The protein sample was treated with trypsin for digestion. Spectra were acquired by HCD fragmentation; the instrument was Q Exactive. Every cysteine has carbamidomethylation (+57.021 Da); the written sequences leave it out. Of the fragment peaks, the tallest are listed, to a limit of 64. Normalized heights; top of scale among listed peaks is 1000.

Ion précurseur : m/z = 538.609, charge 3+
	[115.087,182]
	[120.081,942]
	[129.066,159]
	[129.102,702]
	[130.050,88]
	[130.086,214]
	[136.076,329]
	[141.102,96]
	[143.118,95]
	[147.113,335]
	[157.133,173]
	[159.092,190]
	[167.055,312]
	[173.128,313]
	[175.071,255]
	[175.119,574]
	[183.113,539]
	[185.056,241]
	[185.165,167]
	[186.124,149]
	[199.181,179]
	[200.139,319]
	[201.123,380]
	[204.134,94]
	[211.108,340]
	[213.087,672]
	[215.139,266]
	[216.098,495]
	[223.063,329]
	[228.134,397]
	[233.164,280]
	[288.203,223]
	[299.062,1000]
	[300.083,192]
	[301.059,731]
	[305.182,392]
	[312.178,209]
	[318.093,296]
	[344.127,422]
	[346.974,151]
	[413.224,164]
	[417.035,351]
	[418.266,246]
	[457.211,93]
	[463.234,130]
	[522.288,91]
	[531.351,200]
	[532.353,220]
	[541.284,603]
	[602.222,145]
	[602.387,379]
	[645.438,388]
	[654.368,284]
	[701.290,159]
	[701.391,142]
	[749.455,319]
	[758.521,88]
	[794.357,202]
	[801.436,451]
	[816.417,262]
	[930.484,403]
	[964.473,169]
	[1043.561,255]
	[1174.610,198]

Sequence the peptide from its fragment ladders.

The precursor at m/z 538.609, charge 3+, has a neutral mass of 1612.805 Da.

The y ladder begins at 19.018 (water plus a proton) and is read from the C-terminus:
y1 175.119: +156.101 = R
y2 312.178: +137.059 = H
y3 413.224: +101.046 = T
y4 541.284: +128.060 = Q
y5 654.368: +113.084 = L/I
y6 801.436: +147.068 = F
y7 930.484: +129.048 = E
y8 1043.561: +113.077 = L/I
y9 1174.610: +131.049 = M
Intact peptide (MH+) less the final y ion: 439.20 = a gap of unknown composition

Reading, N- to C-terminus: [439.20]MLEFLQTHR (unresolved stretches are given as masses). L stands for leucine or isoleucine, which have the same mass.

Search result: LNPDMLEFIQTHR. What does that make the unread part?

The gap of 439.20 is LNPD, calculated 439.207.
Its calculated mass is 1612.803 Da, and the precursor gives 1612.805.

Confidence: 99%
Labelled peaks:
immonium F: 120.081
y(1): 175.119
a(2): 200.139
b(2)-NH3: 211.108
b(2): 228.134
y(2): 312.178
int. PDM: 344.127
y(3): 413.224
int. PDML: 457.211
y(8)²⁺: 522.288
y(4): 541.284
y(5): 654.368
y(6): 801.436
y(7): 930.484
y(8): 1043.561
y(9): 1174.610